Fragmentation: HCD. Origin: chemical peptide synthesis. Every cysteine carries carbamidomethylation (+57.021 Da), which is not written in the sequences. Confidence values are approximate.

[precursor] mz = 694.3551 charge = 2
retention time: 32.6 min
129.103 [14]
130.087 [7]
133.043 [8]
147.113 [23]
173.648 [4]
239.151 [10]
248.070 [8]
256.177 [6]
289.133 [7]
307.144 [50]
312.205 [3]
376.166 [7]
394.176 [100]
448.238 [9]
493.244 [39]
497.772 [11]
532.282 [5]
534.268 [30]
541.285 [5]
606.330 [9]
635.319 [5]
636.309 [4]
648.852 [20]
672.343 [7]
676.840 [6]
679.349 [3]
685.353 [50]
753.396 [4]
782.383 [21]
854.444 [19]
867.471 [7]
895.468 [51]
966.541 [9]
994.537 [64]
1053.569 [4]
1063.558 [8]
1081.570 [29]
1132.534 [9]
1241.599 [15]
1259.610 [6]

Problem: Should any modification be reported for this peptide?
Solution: No, nothing to report.

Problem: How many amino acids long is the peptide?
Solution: Peptide length = 11 residues.

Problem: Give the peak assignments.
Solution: 147.113 [y1 +K], 307.144 [y2 +C], 394.176 [y3 +S], 493.244 [y4 +V], 606.330 [y5 +I], 753.396 [y6 +F], 854.444 [y7 +T], 1132.534 [y9 +YD], 256.177 [b2 +VR], 534.268 [b4 +YD], 635.319 [b5 +T], 782.383 [b6 +F], 895.468 [b7 +I], 448.238 [b7^2], 994.537 [b8 +V], 497.772 [b8^2], 1081.570 [b9 +S], 541.285 [b9^2], 1241.599 [b10 +C], 129.103 [y1-H2O], 130.087 [y1-NH3], 289.133 [y2-H2O], 376.166 [y3-H2O], 636.309 [y10-NH3^2], 239.151 [b2-NH3], 1063.558 [b9-H2O], 532.282 [b9-H2O^2], 867.471 [a7], 966.541 [a8], 1053.569 [a9], 685.353 [parent-H2O^2], 248.070 [int(SC)], 133.043 [imm C(cam)]

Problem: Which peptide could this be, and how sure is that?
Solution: VRYDTFIVSCK - almost certain

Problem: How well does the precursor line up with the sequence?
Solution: Calc. m/z 694.3556, error -0.7 ppm.

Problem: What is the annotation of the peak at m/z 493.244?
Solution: m/z 493.244 is identified as y4, representing the last 4 residues (VSCK), charge 1+.